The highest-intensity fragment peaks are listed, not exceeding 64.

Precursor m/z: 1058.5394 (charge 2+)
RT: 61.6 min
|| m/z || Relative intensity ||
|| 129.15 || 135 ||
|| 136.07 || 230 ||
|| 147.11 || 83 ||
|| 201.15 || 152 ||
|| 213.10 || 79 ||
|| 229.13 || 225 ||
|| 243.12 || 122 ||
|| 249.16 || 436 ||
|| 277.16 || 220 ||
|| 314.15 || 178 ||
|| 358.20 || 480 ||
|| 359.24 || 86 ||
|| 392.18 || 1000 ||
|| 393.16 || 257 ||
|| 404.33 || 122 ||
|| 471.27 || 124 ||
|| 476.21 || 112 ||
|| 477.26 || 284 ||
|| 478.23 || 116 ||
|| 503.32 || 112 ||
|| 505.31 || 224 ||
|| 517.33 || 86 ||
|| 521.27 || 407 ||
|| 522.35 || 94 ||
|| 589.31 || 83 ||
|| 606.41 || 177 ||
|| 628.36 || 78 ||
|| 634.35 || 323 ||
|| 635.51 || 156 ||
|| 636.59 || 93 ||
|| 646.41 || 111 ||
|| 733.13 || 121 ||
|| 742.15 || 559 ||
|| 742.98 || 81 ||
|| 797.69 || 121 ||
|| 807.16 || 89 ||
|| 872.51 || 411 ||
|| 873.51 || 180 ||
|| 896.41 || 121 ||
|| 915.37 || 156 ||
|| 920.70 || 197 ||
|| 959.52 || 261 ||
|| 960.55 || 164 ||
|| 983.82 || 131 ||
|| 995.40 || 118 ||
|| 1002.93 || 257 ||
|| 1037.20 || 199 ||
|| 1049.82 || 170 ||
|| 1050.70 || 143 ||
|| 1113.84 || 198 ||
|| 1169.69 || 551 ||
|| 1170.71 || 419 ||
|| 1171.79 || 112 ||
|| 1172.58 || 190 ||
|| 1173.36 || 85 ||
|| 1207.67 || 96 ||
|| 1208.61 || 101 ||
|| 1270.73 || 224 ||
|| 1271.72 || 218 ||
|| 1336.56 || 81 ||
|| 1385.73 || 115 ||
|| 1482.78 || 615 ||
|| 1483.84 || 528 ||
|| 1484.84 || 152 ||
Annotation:
147.11: y(1) +K
404.33: y(3) +KE
517.33: y(4) +L
646.41: y(5) +E
872.51: y(7) +PE
959.52: y(8) +S
1169.69: y(10) +PL
1270.73: y(11) +T
1385.73: y(12) +D
1482.78: y(13) +P
742.15: y(13)++
920.70: y(16)++ +DLE
277.16: b(2) +YI
392.18: b(3) +D
505.31: b(4) +L
634.35: b(5) +E
129.15: y(1)-H2O
628.36: y(5)-H2O
249.16: a(2)
477.26: a(4)
606.41: a(5)
1049.82: p-H2O++
393.16: b(3) 13C
635.51: b(5) 13C
873.51: y(7) 13C
960.55: y(8) 13C
1170.71: y(10) 13C
1271.72: y(11) 13C
1483.84: y(13) 13C
Proposed sequence: YIDLEPDTPLSPEELKEK - near certain
Modifications: none
Molecular formula: C95H150N20O34
Calculated mass: 2115.0623 Da
Matched intensity: 61%
Protein: Pleckstrin homology domain-containing family A member 6 (Plekha6, Q7TQG1)
Organism: Mus musculus
Stretches of unproven order: Y1-I2, P9-L10, P12-E13, K16-E17

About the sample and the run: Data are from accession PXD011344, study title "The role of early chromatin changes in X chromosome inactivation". Organism: Mus musculus. Sample details: strain: TX1072 female embryonic stem cell line or derived clone; material: embryonic stem cell nuclear extract; extract: anti-FLAG immunoprecipitation, on-bead digest. enzyme=trypsin. Instrument: Orbitrap Fusion, HCD. Fragments were measured at unit resolution, so match them within 0.5 m/z.